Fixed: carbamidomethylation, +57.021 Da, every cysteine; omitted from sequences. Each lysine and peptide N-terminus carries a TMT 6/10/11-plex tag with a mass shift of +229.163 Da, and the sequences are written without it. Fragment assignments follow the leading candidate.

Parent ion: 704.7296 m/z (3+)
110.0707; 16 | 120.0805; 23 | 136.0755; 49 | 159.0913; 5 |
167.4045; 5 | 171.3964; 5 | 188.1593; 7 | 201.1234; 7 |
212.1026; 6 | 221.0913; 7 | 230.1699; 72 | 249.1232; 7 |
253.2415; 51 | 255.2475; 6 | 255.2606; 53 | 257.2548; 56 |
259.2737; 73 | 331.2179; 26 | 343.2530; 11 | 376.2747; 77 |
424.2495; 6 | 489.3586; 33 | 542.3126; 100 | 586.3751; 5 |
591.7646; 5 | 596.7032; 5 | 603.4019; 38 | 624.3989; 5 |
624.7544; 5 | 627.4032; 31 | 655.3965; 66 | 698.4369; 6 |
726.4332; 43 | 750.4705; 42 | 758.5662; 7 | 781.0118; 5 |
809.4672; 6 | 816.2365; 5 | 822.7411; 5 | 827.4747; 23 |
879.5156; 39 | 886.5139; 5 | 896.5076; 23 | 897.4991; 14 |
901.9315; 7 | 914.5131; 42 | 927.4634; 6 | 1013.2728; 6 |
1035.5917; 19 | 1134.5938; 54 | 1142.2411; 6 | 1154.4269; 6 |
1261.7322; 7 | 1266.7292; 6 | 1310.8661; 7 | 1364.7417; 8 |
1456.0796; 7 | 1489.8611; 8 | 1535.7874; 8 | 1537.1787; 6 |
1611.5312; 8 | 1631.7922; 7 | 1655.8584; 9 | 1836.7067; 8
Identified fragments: y1 +K at 376.2747 | y2 +I at 489.3586 | y3 +N at 603.4019 | y4 +F at 750.4705 | y5 +E at 879.5156 | b1 +T at 331.2179 | b3 +PN at 542.3126 | b4 +I at 655.3965 | b5 +A at 726.4332 | b6 +T at 827.4747 | b7 +S at 914.5131 | b9 +YG at 1134.5938 | y3-NH3 at 586.3751 | b6-H2O at 809.4672 | b7-H2O at 896.5076 | a4 at 627.4032 | a5 at 698.4369 | a7 at 886.5139 | PN internal at 212.1026 | YG internal at 221.0913 | imm F at 120.0805 | imm Y at 136.0755 | tag ion at 230.1699
Top hit: TPNIATSYGVEFNIK [0.99]
Formula: C91[13C]8H156N20[15N]2O28
Precursor mass error: +0.1 ppm
Explained intensity: 62%
Backbone bonds with an ion: 12 of 14
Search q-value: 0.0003
Protein match: Uncharacterized protein (MGAL_10B002767, A0A8B6EA18)
Residues: 62-76
Organism: Mytilus galloprovincialis
Measured neutral mass: 2111.167 Da
Stretches of unproven order: P2-N3, Y8-G9

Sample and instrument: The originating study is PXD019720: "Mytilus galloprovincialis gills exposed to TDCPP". The biological material was derived from Mytilus galloprovincialis. The sample: run type: fraction series; material: gills; mixed conditions: control, solvent control (acetone) and TDCPP 10 µg/L at 7 and 28 days; extract: high pH reversed-phase peptide fraction; fraction: fraction 6. Peptides were generated by digestion with trypsin. For these measurements the instrument was LTQ Orbitrap Elite.